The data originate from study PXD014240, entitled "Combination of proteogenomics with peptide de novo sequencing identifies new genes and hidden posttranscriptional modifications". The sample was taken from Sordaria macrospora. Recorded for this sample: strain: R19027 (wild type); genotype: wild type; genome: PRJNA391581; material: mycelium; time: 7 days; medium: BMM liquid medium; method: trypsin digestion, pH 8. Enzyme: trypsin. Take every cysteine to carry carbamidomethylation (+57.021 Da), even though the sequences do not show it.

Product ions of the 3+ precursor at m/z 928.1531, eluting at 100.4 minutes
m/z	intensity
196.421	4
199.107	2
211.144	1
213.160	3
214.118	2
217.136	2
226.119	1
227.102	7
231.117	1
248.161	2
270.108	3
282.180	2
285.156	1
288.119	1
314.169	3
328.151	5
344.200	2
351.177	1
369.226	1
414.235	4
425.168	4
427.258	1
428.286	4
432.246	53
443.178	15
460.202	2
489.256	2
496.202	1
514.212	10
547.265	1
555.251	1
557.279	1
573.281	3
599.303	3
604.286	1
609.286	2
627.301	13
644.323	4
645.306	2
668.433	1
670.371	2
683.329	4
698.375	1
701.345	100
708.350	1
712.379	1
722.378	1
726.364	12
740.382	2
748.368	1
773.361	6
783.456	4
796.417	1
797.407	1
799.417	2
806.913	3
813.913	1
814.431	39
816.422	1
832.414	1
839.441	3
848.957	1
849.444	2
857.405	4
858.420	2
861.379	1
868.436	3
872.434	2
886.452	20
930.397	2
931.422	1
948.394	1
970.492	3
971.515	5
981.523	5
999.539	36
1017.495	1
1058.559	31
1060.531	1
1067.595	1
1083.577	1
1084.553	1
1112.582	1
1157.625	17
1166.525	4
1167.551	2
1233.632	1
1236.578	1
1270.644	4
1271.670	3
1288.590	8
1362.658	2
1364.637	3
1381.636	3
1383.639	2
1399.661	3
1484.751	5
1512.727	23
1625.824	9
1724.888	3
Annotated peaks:
int. PE-CO 199.107
int. LP 211.144
int. LV 213.160
int. PE 227.102
int. VM 231.117
y2+ 248.161
int. PGD 270.108
int. TDA 288.119
int. LAE 314.169
int. PET 328.151
int. LVM 344.200
y7++ 351.177
y4-H2O+ 414.235
int. LAEL 427.258
y4+ 432.246
b4-NH3+ 443.178
b4+ 460.202
int. PETDA 514.212
y5+ 547.265
b5+ 573.281
y6+ 604.286
b6-NH3+ 627.301
b6+ 644.323
y7-H2O+ 683.329
y7+ 701.345
b14-NH3++ 748.368
b7+ 773.361
y8-H2O+ 796.417
y8-NH3+ 797.407
y8+ 814.431
b8-H2O+ 868.436
b8+ 886.452
b9-H2O+ 981.523
b9+ 999.539
y10+ 1058.559
y11+ 1157.625
a14+ 1484.751
b14+ 1512.727
b15+ 1625.824
b16+ 1724.888
Assignment: SEDKLAELLPETDALVMILPGDPSTK, 0.99
Mods: none
Elemental formula: C122H204N28O43S
Calculated monoisotopic mass: 2781.4358 Da
Matched intensity: 76%
Backbone bonds with an ion: 15 of 25
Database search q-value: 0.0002
Species: Sordaria macrospora
Precursor neutral mass: 2781.437 Da
Residues whose order the peaks leave open: S1-K4, P10-A14, M17-I18, P23-S24, T25-K26